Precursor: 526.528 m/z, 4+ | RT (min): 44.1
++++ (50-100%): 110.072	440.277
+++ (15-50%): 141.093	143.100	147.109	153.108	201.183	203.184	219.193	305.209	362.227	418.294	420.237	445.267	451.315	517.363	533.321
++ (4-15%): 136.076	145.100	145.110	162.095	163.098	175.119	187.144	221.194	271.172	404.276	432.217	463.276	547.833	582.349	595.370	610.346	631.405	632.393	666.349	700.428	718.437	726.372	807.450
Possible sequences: none found
Observed mass: 2102.083 Da

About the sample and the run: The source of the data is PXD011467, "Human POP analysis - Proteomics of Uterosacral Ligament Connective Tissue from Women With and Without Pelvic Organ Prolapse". The sample was sourced from Homo sapiens. Recorded for this sample: material: uterosacral ligament connective tissue. Protein digestion was performed with trypsin. Source instrument: Q Exactive.